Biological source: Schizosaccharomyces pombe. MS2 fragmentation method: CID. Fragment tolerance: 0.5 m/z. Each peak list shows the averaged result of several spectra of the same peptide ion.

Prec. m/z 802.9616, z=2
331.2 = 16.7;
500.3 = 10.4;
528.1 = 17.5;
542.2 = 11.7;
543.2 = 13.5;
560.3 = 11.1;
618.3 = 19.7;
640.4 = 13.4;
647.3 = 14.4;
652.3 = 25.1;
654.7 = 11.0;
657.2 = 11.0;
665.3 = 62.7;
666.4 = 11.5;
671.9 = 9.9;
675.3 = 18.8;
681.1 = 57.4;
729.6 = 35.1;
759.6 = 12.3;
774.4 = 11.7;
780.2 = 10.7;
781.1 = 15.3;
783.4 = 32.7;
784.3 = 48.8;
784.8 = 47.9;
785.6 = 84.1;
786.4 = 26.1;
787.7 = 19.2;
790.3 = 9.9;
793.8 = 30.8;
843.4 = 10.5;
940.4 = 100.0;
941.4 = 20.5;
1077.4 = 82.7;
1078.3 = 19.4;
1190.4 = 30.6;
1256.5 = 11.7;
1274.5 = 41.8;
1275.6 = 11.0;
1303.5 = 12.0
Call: FPGLIHPGIIGTAPSK (almost certain)
Formula: C76H121N19O19
Monoisotopic mass: 1603.9086 Da
Share of listed intensity explained: 63%
Bond coverage: 9 of 15
Protein's organism: Schizosaccharomyces pombe
Order not fixed by the main ion series: G8-I10, G11-A13, P14-K16
Assignments: 331.2 -> y3 | 500.3 -> a5 | 528.1 -> b5 | 542.2 -> y6-H2O | 543.2 -> y6-NH3 | 560.3 -> y6 | 647.3 -> b6-H2O | 652.3 -> y13++ | 665.3 -> b6 | 666.4 -> b6 iso1 | 671.9 -> y14-H2O++ | 681.1 -> y14++ | 729.6 -> y15++ | 793.8 -> precursor-H2O++ | 843.4 -> y9 | 940.4 -> y10 | 941.4 -> y10 iso1 | 1077.4 -> y11 | 1078.3 -> y11 iso1 | 1190.4 -> y12 | 1256.5 -> b13-H2O | 1274.5 -> b13 | 1275.6 -> b13 iso1 | 1303.5 -> y13